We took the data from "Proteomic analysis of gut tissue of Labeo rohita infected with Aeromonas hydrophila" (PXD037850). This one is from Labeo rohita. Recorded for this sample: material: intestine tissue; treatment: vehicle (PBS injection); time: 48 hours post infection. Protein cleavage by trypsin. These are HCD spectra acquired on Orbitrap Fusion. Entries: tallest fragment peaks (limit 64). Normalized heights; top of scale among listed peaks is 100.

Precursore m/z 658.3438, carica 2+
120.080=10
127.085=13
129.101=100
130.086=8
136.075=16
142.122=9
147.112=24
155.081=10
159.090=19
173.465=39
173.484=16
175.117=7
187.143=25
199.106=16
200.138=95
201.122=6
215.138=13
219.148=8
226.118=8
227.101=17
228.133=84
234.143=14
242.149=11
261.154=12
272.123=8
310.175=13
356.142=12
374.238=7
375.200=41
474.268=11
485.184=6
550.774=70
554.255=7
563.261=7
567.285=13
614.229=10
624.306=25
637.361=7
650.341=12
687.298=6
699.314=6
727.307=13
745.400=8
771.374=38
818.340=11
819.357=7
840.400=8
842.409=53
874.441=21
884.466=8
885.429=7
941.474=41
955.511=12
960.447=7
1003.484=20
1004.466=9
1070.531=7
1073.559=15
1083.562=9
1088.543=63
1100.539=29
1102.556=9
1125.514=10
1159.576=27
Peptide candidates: {"(cam)-VAFVAFGPHEGK": 0.75}
Observed mass: 1314.673 Da
Matched peaks:
120.080=10 <imm F>
127.085=13 <int GP-CO>
129.101=100 <a1+>
130.086=8 <y1-NH3+>
136.075=16 <unknown>
142.122=9 <unknown>
147.112=24 <y1+>
155.081=10 <int GP>
159.090=19 <unknown>
173.465=39 <unknown>
173.484=16 <unknown>
175.117=7 <unknown>
187.143=25 <unknown>
199.106=16 <unknown>
200.138=95 <a2+>
201.122=6 <unknown>
215.138=13 <unknown>
219.148=8 <unknown>
226.118=8 <unknown>
227.101=17 <unknown>
228.133=84 <b2+>
234.143=14 <unknown>
242.149=11 <unknown>
261.154=12 <unknown>
272.123=8 <unknown>
310.175=13 <unknown>
356.142=12 <unknown>
374.238=7 <unknown>
375.200=41 <b3+>
474.268=11 <b4+>
485.184=6 <unknown>
550.774=70 <unknown>
554.255=7 <unknown>
563.261=7 <unknown>
567.285=13 <y5+>
614.229=10 <unknown>
624.306=25 <y6+>
637.361=7 <unknown>
650.341=12 <unknown>
687.298=6 <unknown>
699.314=6 <unknown>
727.307=13 <unknown>
745.400=8 <unknown>
771.374=38 <y7+>
818.340=11 <unknown>
819.357=7 <unknown>
840.400=8 <unknown>
842.409=53 <y8+>
874.441=21 <unknown>
884.466=8 <unknown>
885.429=7 <unknown>
941.474=41 <y9+>
955.511=12 <unknown>
960.447=7 <unknown>
1003.484=20 <unknown>
1004.466=9 <unknown>
1070.531=7 <y10-H2O+>
1073.559=15 <unknown>
1083.562=9 <unknown>
1088.543=63 <y10+>
1100.539=29 <unknown>
1102.556=9 <unknown>
1125.514=10 <unknown>
1159.576=27 <y11+>